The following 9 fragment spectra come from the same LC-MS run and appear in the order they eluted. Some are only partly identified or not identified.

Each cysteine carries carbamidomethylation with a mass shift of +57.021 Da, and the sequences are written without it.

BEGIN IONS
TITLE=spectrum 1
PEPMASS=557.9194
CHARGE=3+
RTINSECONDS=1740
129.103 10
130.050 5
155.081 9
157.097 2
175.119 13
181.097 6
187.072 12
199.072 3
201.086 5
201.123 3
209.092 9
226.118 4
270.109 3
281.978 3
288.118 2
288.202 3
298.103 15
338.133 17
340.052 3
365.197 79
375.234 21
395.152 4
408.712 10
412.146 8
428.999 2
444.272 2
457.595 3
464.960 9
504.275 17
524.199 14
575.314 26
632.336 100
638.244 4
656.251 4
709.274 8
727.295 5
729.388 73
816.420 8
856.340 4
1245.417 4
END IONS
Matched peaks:
  175.119 y(1)
  288.202 y(2)
  375.234 y(3)
  504.275 y(4)
  575.314 y(5)
  632.336 y(6)
  729.388 y(7)
  365.197 y(7)++
  816.420 y(8)
  408.712 y(8)++
  656.251 b(7)
  727.295 b(8)
  209.092 b(2)-H2O
  338.133 b(3)-H2O
  395.152 b(4)-H2O
  524.199 b(5)-H2O
  638.244 b(7)-H2O
  709.274 b(8)-H2O
  155.081 int. PG
  187.072 int. EG
  201.086 int. AE
  201.123 int. SL
  226.118 int. PGA
  270.109 int. AES-H2O
  288.118 int. AES
Putative IDs:
- Q[+0.9840]PEGEGGAESPGAESLR	confident, 99%
Modified residues: deamidation on Q1
Species: Homo sapiens
Order not fixed by the main ion series: Q1-G7

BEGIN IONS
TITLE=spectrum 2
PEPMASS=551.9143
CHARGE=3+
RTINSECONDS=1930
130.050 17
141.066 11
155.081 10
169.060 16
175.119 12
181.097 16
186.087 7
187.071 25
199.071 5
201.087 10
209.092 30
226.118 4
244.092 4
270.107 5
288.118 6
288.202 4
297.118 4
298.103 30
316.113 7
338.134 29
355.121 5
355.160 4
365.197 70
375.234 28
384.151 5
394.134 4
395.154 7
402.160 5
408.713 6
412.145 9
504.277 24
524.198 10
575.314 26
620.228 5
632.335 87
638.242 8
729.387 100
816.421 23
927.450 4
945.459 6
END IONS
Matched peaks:
  175.119 y(1)
  288.202 y(2)
  375.234 y(3)
  504.277 y(4)
  575.314 y(5)
  632.335 y(6)
  729.387 y(7)
  365.197 y(7)++
  816.421 y(8)
  408.713 y(8)++
  945.459 y(9)
  209.092 b(2)
  338.134 b(3)
  395.154 b(4)
  524.198 b(5)
  638.242 b(7)
  927.450 y(9)-H2O
  620.228 b(7)-H2O
  181.097 a(2)
  155.081 int. PG
  169.060 int. EG-H2O
  186.087 int. GGA
  187.071 int. EG
  201.087 int. AE
  226.118 int. PGA
  244.092 int. GEG
  270.107 int. AES-H2O
  288.118 int. AES
  298.103 int. EGE-H2O
  316.113 int. EGE
  355.160 int. PGAE
Putative IDs:
- [-17.0265]-QPEGEGGAESPGAESLR	confident, 99%
Modified residues: cyclisation to pyroglutamate on the N-terminus
Species: Homo sapiens
Order not fixed by the main ion series: Q1-P2

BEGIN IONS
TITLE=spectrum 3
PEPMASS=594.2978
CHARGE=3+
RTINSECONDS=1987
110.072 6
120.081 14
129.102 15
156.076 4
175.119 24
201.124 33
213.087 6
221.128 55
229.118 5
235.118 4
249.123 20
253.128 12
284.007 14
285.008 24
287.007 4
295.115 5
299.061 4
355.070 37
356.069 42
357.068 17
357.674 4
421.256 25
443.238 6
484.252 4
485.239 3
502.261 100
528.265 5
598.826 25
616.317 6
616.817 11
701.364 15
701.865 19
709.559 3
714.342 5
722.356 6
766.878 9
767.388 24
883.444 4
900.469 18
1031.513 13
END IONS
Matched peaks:
  175.119 y(1)
  502.261 y(4)
  714.342 y(6)
  357.674 y(6)++
  701.364 y(12)++
  766.878 y(13)++
  249.123 b(2)
  484.252 y(4)-H2O
  485.239 y(4)-NH3
  221.128 a(2)
  110.072 imm(H)
  120.081 imm(F)
  701.865 y(12)++ 13C
Putative IDs:
- TFMPPRVTHPDPTER	probable, 90%
Modified residues: none
Species: Homo sapiens
Order not fixed by the main ion series: T1-F2, P4-H9, P10-D11, P12-E14

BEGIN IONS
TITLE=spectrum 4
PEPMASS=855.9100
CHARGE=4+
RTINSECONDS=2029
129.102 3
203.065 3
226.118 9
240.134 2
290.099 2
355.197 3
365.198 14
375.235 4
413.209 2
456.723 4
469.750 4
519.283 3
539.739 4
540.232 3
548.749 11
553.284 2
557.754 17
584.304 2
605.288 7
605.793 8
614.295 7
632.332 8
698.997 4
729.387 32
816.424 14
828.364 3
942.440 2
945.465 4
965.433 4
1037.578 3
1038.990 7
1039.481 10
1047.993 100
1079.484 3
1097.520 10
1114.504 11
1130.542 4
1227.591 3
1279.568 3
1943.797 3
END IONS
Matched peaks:
  375.235 y(3)
  632.332 y(6)
  729.387 y(7)
  365.198 y(7)++
  816.424 y(8)
  945.465 y(9)
  1130.542 y(12)
  942.440 y(19)++
  1047.993 y(21)++
  698.997 y(21)+++
  1097.520 y(22)++
  203.065 b(2)
  290.099 b(3)
  1114.504 b(11)
  557.754 b(11)++
  1227.591 b(12)
  614.295 b(12)++
  584.304 b(17)+++
  1038.990 y(21)-H2O++
  1039.481 y(21)-NH3++
  548.749 b(11)-H2O++
  605.288 b(12)-H2O++
  605.793 b(12)-NH3++
  226.118 int. PQ
  355.197 int. PEK
  553.284 int. PNGRQ
Putative IDs:
- SDSPEKSSPQALVPNGRQPEGEGGAESPGAESLR	probable, 90%
Modified residues: none
Species: Homo sapiens
Order not fixed by the main ion series: S1-D2, P4-A11, P14-N15, G16-R17, Q18-E22, G23-A25, G29-E31, S32-R34

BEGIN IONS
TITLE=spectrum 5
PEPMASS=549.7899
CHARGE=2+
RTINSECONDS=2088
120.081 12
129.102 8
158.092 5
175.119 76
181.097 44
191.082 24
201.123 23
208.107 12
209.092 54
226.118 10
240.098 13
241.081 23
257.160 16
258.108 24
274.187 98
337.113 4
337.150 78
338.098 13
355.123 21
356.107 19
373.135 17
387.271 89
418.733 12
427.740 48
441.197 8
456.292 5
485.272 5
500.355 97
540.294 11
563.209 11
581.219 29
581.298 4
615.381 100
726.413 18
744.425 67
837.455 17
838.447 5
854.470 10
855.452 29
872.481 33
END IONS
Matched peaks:
  175.119 y(1)
  274.187 y(2)
  387.271 y(3)
  500.355 y(4)
  615.381 y(5)
  744.425 y(6)
  872.481 y(7)
  485.272 y(8)++
  158.092 y(1)-NH3
  257.160 y(2)-NH3
  726.413 y(6)-H2O
  854.470 y(7)-H2O
  855.452 y(7)-NH3
  427.740 y(7)-H2O++
  209.092 b(2)-H2O
  337.150 b(3)-H2O
  581.219 b(5)-H2O
  226.118 int. PQ
  240.098 int. QE-H2O
  258.108 int. QE
  355.123 int. QED-H2O
  373.135 int. QED
Putative IDs:
- Q[+0.9840]PQEDLIVR	probable, 95%
Modified residues: deamidation on Q1
Species: Homo sapiens
Order not fixed by the main ion series: none

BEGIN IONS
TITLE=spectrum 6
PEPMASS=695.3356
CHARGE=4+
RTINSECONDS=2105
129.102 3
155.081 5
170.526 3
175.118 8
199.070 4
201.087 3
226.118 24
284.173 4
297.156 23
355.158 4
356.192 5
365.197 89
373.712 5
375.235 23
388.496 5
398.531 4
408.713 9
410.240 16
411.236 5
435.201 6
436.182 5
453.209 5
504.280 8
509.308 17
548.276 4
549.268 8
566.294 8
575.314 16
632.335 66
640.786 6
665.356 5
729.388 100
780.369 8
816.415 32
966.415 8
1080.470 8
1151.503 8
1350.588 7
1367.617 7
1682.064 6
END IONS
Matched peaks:
  175.118 y(1)
  375.235 y(3)
  504.280 y(4)
  575.314 y(5)
  632.335 y(6)
  729.388 y(7)
  365.197 y(7)++
  816.415 y(8)
  408.713 y(8)++
  356.192 y(7)-H2O++
  453.209 b(5)-H2O
  566.294 b(6)-H2O
  665.356 b(7)-H2O
  155.081 int. PG
  201.087 int. AE
  226.118 int. PQ
  297.156 int. PQA
  355.158 int. QPE
  410.240 int. PQAL
  509.308 int. PQALV
Putative IDs:
- SSPQALVPN[+0.9840]GRQPEGEGGAESPGAESLR	likely, 75%
- SSPQALVPNGRQ[+0.9840]PEGEGGAESPGAESLR	unlikely, 15%
These differ only in where the modification sits.
Species: Homo sapiens

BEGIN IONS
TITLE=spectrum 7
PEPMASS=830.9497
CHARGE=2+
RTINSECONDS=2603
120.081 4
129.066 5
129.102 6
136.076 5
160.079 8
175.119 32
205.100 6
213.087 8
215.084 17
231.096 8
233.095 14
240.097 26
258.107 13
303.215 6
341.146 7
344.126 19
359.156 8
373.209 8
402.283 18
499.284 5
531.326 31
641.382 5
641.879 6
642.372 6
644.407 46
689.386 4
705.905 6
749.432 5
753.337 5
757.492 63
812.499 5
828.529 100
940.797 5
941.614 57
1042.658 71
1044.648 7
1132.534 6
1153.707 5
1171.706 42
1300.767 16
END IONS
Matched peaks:
  175.119 y(1)
  303.215 y(2)
  402.283 y(3)
  531.326 y(4)
  644.407 y(5)
  757.492 y(6)
  828.529 y(7)
  941.614 y(8)
  1042.658 y(9)
  1171.706 y(10)
  233.095 b(2)
  641.382 y(11)-H2O++
  641.879 y(11)-NH3++
  705.905 y(12)-H2O++
  215.084 b(2)-H2O
  344.126 b(3)-H2O
  205.100 a(2)
  213.087 int. TE-H2O
  231.096 int. TE
  240.097 int. EQ-H2O
  258.107 int. EQ
  341.146 int. TEQ-H2O
  359.156 int. TEQ
Putative IDs:
- MTEQETLALLEVKR	confident, 99%
Modified residues: none
Species: Homo sapiens
Order not fixed by the main ion series: M1-T2, E3-Q4

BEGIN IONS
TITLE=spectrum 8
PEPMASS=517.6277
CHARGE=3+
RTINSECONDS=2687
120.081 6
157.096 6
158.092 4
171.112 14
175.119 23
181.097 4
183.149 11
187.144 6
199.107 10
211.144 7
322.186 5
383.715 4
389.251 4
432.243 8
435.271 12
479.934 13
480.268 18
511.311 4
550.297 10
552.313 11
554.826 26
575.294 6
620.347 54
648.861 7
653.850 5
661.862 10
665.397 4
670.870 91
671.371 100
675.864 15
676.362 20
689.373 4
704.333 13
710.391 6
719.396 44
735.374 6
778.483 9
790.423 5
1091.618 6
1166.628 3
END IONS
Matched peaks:
  175.119 y(1)
  389.251 y(3)
  552.313 y(4)
  665.397 y(5)
  778.483 y(6)
  511.311 y(8)++
  554.826 y(9)++
  620.347 y(10)++
  670.870 y(11)++
  719.396 y(12)++
  479.934 y(12)+++
  211.144 b(2)
  158.092 y(1)-NH3
  1091.618 y(9)-NH3
  661.862 y(11)-H2O++
  710.391 y(12)-H2O++
  183.149 a(2)
  171.112 int. PT-CO
  181.097 int. PT-H2O
  199.107 int. PT
  480.268 y(12)+++ 13C
  671.371 y(11)++ 13C
Putative IDs:
- LPTMSSRLIYTLR	confident, 99%
Modified residues: none
Species: Homo sapiens
Order not fixed by the main ion series: S6-R7, T11-L12

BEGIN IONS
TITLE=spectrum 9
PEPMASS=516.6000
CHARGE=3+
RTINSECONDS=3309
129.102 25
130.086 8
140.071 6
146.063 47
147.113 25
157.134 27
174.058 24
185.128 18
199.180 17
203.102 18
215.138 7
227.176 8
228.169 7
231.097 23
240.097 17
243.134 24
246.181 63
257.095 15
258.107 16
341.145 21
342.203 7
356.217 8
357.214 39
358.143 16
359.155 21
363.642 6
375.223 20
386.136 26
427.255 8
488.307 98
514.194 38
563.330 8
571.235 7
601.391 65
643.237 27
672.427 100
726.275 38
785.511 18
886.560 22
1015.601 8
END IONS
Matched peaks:
  147.113 y(1)
  246.181 y(2)
  375.223 y(3)
  488.307 y(4)
  601.391 y(5)
  672.427 y(6)
  785.511 y(7)
  886.560 y(8)
  1015.601 y(9)
  129.102 y(1)-H2O
  130.086 y(1)-NH3
  228.169 y(2)-H2O
  357.214 y(3)-H2O
  563.330 y(10)-H2O++
  157.134 int. LA-CO
  185.128 int. LA
  199.180 int. LL-CO
  203.102 int. TE-CO
  215.138 int. TL
  227.176 int. LL
  231.097 int. TE
  240.097 int. EQ-H2O
  243.134 int. LE
  258.107 int. EQ
  341.145 int. TEQ-H2O
  342.203 int. LEV
  356.217 int. LLE
  359.155 int. TEQ
  427.255 int. ALLE
Putative IDs:
- [+43.0058]-MTEQETLALLEVK	probable, 90%
Modified residues: carbamylation on the N-terminus
Species: Homo sapiens
Order not fixed by the main ion series: M1-Q4

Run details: The origin of the sample is Homo sapiens. The enzyme used for digestion was trypsin. The fragments were produced by HCD.